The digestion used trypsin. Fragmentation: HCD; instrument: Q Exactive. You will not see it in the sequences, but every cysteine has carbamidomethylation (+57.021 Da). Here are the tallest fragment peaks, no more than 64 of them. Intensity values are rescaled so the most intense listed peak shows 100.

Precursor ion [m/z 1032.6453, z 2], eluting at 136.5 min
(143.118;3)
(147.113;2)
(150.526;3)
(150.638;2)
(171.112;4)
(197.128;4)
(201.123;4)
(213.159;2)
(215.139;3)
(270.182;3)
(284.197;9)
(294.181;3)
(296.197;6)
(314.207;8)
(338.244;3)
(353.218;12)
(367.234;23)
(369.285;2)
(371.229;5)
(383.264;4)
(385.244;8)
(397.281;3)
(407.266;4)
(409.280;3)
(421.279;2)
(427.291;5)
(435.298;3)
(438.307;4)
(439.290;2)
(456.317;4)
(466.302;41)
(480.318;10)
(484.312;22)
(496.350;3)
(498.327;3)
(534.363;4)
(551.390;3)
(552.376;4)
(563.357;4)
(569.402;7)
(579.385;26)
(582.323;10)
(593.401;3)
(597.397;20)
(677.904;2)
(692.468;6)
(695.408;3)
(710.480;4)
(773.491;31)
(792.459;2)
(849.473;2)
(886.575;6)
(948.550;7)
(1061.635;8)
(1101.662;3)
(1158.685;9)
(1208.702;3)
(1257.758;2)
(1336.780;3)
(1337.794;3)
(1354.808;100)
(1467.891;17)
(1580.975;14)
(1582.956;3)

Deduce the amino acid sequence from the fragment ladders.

The precursor appears at m/z 1032.6453 with charge 2+; its neutral mass is 2063.276 Da.

y ladder, starting at 19.018 for water plus a proton, read from the C-terminus:
y1 147.113: +128.095 = K
y2 294.181: +147.068 = F
y3 407.266: +113.085 = L/I
y 563.357: +156.091 = maybe R, or G + V; order not shown
y 773.491: +210.134 = maybe L/I + P; order not shown
y 886.575: +113.084 = L/I
y 1101.662: +215.087 = maybe N + T, or Q + S; order not shown
y 1158.685: +57.023 = G
y 1257.758: +99.073 = V
y 1354.808: +97.050 = P
y 1467.891: +113.083 = L/I
y 1580.975: +113.084 = L/I
MH+ minus the last y ion: 483.31 = an unassigned stretch

Beginning at a proton (1.007), read the b ions from the N-terminus:
b2 171.112: +170.105 = maybe A + V, or G + L/I; order not shown
b3 284.197: +113.085 = L/I
b4 385.244: +101.047 = T
b5 484.312: +99.068 = V
b6 597.397: +113.085 = L/I
b7 710.480: +113.083 = L/I

Together the steps give [gap 170.105]LTVLLPVG[gap 215.087]L[gap 210.134][gap 156.091]LFK, with each open stretch written as its mass. L stands for leucine or isoleucine, which have the same mass.

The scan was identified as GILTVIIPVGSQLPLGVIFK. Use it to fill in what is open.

Gap 170.105 -> GI (170.106)
Gap 215.087 -> SQ (215.091)
Gap 210.134 -> PL (210.137)
Gap 156.091 -> GV (156.090)
Peptide mass: 2063.276 Da (calculated).

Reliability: 0.99
Peaks accounted for: 1354.808 [y_13], 466.302 [b_5-H2O], 773.491 [y_7], 579.385 [b_6-H2O], 367.234 [b_4-H2O], 484.312 [b_5], 597.397 [b_6], 1467.891 [y_14], 1580.975 [y_15], 480.318 [int. PLGVI], 582.323 [int. PVGSQL], 1158.685 [y_11], 284.197 [b_3], 314.207 [int. LTV], 385.244 [b_4], 569.402 [a_6], 692.468 [b_7-H2O], 886.575 [y_8], 296.197 [int. LTV-H2O], 427.291 [int. ILTV], 456.317 [a_5], 171.112 [b_2], 383.264 [int. LGVI], 407.266 [y_3], 563.357 [y_5], 197.128 [int. PV], 710.480 [b_7], 201.123 [int. TV], 215.139 [int. LT], 294.181 [y_2], 270.182 [int. LGV], 143.118 [a_2], 1101.662 [y_10], 1257.758 [y_12], 213.159 [int. VI], 677.904 [y_13 2+], 147.113 [y_1]